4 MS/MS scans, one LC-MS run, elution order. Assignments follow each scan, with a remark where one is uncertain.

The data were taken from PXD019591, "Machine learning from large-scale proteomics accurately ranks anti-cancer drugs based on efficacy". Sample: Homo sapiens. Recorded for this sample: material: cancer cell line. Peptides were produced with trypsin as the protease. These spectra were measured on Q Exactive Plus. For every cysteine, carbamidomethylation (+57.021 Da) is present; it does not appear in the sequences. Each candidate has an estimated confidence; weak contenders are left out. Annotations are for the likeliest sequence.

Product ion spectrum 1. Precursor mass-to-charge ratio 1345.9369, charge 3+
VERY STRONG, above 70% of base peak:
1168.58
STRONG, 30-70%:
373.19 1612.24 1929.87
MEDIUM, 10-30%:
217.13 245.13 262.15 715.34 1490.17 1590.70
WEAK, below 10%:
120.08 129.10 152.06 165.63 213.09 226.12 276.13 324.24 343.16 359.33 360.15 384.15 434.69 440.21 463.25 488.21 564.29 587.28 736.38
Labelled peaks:
y(4)	463.25
y(5)	564.29
y(7)	736.38
y(11)	1168.58
y(14)	1590.70
y(17)	1929.87
b(3)	343.16
b(4)	440.21
b(5)	587.28
b(6)	715.34
y(1)-18	129.10
y(27)-98^2	1490.17
y(29)-98^2	1612.24
int. DP	213.09
int. PF-28	217.13
int. QP	226.12
int. PF	245.13
int. FQ	276.13
int. DPF	360.15
int. PFQ	373.19
int. PGND	384.15
int. DPFQ	488.21
imm(F)	120.08
Top candidate: LNDPFQPFPGNDS[Phospho]PKEKDPEIFCDPFTSATTTTNK
ID confidence: 90%
Other possibilities: n/a
Order not fixed by the main ion series: L1-D3, P7-D18, P19-I21, F22-D24, P25-S28, A29-T30, T32-K35

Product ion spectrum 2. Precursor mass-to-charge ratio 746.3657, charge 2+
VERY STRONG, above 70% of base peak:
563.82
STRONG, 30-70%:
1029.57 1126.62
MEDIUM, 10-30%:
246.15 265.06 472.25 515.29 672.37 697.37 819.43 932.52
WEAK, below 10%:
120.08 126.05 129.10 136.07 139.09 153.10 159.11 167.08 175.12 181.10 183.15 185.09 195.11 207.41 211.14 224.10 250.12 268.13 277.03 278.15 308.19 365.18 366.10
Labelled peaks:
y(1)	175.12
y(2)	246.15
y(4)	472.25
y(6)	672.37
y(7)	819.43
y(8)	932.52
y(9)	1029.57
y(9)^2	515.29
y(10)	1126.62
y(10)^2	563.82
b(2)	265.06
b(3)	366.10
b(2)-98	167.08
b(3)-98	268.13
b(4)-98	365.18
precursor-98^2	697.37
int. PL-28	183.15
int. PP	195.11
int. PL	211.14
int. PPL	308.19
imm(F)	120.08
Top candidate: S[Phospho]PTPPLFSLPEAR
ID confidence: 90%
Other possibilities: SPT[Phospho]PPLFSLPEAR, probability 10%
Localization is not certain.
Order not fixed by the main ion series: S1-P2, S8-L9, P10-E11

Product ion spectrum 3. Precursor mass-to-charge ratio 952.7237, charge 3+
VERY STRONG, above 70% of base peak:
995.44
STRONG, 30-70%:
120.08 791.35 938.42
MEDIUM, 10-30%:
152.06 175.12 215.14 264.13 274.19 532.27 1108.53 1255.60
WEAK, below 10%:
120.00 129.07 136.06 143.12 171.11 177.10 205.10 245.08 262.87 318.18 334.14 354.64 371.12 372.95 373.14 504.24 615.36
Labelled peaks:
y(1)	175.12
y(2)	274.19
y(4)	532.27
y(7)	791.35
y(8)	938.42
y(9)	995.44
y(10)	1108.53
y(11)	1255.60
b(2)	171.11
b(3)	318.18
b(5)	504.24
a(2)	143.12
int. FG-28	177.10
int. FG	205.10
int. ED	245.08
int. FGE	334.14
int. DEQ	373.14
imm(F)	120.08
Top candidate: AVFGES[Phospho]GGGGGSGEDEQFLGFGSDEEVR
ID confidence: 50%
Other possibilities: AVFGESGGGGGS[Phospho]GEDEQFLGFGSDEEVR, probability 40%
Localization is not certain.

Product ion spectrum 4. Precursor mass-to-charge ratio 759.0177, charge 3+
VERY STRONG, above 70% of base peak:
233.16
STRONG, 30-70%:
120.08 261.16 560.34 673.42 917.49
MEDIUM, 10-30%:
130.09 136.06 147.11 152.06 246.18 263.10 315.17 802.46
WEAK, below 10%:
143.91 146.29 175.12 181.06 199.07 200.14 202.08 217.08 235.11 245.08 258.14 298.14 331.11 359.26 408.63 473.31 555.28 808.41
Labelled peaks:
y(1)	147.11
y(2)	246.18
y(3)	359.26
y(4)	473.31
y(5)	560.34
y(6)	673.42
y(7)	802.46
y(8)	917.49
b(2)	261.16
y(1)-17	130.09
a(2)	233.16
int. SE-18	199.07
int. NS	202.08
int. SE	217.08
int. ED	245.08
int. ISN	315.17
imm(F)	120.08
Top candidate: FIIGS[Phospho]VSEDNSEDEISNLVK
ID confidence: 40%
Other possibilities: FIIGSVS[Phospho]EDNSEDEISNLVK, probability 30%; FIIGSVSEDNS[Phospho]EDEISNLVK, probability 15%
Localization is not certain.